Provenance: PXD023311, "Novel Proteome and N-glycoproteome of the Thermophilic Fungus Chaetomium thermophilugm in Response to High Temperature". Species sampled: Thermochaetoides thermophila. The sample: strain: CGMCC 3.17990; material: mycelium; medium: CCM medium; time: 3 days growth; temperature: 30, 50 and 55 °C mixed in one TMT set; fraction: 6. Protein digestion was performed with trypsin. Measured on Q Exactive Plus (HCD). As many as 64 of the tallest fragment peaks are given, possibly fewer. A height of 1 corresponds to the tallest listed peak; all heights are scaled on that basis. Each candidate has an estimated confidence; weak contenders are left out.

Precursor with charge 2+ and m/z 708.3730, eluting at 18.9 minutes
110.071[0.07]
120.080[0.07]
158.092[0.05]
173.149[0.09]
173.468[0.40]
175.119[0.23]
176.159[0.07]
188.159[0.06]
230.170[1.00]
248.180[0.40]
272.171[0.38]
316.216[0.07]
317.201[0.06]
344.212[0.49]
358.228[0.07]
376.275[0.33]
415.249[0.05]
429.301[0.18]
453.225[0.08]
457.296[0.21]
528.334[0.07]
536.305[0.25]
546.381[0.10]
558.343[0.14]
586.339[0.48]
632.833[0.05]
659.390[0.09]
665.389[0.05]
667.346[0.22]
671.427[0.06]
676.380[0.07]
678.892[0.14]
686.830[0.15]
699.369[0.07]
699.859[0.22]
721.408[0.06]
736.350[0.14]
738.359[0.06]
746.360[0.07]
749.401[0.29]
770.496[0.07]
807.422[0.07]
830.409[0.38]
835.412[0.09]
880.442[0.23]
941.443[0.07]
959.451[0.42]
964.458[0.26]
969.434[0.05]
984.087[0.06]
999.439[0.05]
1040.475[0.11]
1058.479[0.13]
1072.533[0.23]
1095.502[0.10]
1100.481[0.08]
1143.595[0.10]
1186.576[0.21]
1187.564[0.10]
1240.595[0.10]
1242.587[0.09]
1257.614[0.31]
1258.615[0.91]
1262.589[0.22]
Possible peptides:
#1 (+229.16)-NIEYMC(+57.02)K(+229.16)	very strong, 99%
PTMs: a TMT 6/10/11-plex tag on the N-terminus, carbamidomethylation on C6 and a TMT 6/10/11-plex tag on K7
Calculated mass: 1414.7354 Da
Precursor mass error: -2.8 ppm
Share of listed intensity explained: 47%
Source protein: Chitin synthase (CTHT_0062640, G0SE66)
Observed mass: 1414.731 Da
Residues the ladder does not order: none
Peak assignments: 230.170 cleaved tag; 344.212 b1; 586.339 b3; 959.451 y5; 830.409 y4; 376.275 y1; 749.401 b4; 536.305 y2; 880.442 b5; 1072.533 y6; 667.346 y3; 699.859 p-NH3²⁺; 457.296 b2; 429.301 a2; 558.343 a3; 1040.475 b6; 316.216 a1; 941.443 y5-H2O; 699.369 p-H2O²⁺; 721.408 a4